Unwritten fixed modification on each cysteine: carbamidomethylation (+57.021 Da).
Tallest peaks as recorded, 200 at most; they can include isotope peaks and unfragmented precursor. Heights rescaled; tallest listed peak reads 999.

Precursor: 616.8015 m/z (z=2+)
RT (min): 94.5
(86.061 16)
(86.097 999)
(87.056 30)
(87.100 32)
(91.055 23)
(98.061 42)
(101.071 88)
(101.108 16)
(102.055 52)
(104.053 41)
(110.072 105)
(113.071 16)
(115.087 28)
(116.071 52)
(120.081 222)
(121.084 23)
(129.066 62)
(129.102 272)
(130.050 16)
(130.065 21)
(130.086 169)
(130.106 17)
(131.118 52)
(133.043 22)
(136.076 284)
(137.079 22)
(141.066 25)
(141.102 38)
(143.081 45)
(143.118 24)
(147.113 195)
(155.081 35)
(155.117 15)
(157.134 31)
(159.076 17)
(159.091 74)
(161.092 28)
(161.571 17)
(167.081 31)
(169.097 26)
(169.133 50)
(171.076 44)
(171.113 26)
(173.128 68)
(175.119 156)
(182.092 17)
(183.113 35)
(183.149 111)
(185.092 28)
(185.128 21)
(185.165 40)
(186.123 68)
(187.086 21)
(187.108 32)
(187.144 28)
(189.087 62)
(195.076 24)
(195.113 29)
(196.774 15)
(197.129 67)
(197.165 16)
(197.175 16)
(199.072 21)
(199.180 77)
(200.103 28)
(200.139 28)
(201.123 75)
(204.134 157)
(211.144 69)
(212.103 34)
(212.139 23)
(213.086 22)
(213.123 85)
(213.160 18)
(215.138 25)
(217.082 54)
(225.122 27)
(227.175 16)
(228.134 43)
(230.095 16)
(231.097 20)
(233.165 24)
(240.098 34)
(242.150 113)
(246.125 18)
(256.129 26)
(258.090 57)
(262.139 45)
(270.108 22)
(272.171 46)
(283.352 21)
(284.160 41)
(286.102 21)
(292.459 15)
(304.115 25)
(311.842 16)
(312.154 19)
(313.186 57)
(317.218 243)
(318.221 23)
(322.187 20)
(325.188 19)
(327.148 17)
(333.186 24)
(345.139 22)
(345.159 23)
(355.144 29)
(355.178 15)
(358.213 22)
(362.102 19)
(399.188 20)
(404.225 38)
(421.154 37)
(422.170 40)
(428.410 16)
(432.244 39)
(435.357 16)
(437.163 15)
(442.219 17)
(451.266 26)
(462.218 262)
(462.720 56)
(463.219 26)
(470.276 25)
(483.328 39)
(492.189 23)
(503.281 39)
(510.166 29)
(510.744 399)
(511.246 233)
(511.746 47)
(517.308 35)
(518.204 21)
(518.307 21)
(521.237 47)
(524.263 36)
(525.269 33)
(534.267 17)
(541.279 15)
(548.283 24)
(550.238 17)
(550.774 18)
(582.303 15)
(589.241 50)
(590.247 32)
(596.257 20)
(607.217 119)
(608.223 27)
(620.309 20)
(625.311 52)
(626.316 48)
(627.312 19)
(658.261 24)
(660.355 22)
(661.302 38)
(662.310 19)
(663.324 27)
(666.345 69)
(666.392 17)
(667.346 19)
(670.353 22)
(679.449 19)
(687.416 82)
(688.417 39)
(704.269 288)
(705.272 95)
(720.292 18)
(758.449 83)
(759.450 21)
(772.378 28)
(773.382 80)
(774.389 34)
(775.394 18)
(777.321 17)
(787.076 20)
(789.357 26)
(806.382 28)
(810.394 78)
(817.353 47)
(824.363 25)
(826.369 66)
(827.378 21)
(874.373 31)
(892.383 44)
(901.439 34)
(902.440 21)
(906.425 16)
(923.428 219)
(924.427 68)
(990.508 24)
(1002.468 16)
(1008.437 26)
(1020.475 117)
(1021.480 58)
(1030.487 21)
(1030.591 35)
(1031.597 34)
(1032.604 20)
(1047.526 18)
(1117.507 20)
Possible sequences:
- [+42.0106]-AVPPCYADLGK | 0.99
PTMs: acetylation on the N-terminus
Molecular formula: C55H85N13O17S
Backbone bonds with an ion: 9 of 10
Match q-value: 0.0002
Source protein: Non-selective voltage-gated ion channel VDAC2 (vdac2, A0A8C4GVP1)
Position in protein: 70-80
Observed mass: 1231.588 Da
Order taken from the database: A1-V2
Ion assignments: 86.061 = a1; 86.097 = imm(L/I); 87.100 = imm(L/I) isotope; 101.108 = imm(K); 129.102 = y1-18; 130.086 = y1-17; 133.043 = imm(C(cam)); 136.076 = imm(Y); 137.079 = imm(Y) isotope; 143.118 = internal LG-28; 147.113 = y1; 169.133 = internal VP-28; 171.113 = internal LG; 185.128 = a2; 186.123 = y2-18; 187.108 = y2-17; 195.113 = b2-18; 197.129 = internal VP; 204.134 = y2; 213.123 = b2; 230.095 = internal PC-28; 258.090 = internal PC; 317.218 = y3; 318.221 = y3 isotope; 355.144 = internal PPC; 421.154 = internal PCY; 432.244 = y4; 462.218 = y8^2; 462.720 = y8^2 isotope; 463.219 = internal YADL; 492.189 = internal PCYA; 503.281 = y5; 510.166 = internal CYAD; 510.744 = y9^2; 511.246 = y9^2 isotope; 511.746 = y9^2 2nd isotope; 518.204 = internal PPCY; 589.241 = internal PPCYA; 590.247 = internal PPCYA isotope; 607.217 = internal PCYAD; 608.223 = internal PCYAD isotope; 666.345 = y6; 667.346 = y6 isotope; 704.269 = internal PPCYAD; 705.272 = internal PPCYAD isotope; 826.369 = y7; 827.378 = y7 isotope; 923.428 = y8; 924.427 = y8 isotope; 1002.468 = y9-18; 1020.475 = y9; 1021.480 = y9 isotope

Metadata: The biological source of the sample is Dicentrarchus labrax. Sample conditions: material: liver; time: 85 days of feeding. Enzyme: trypsin. The instrument was Q Exactive.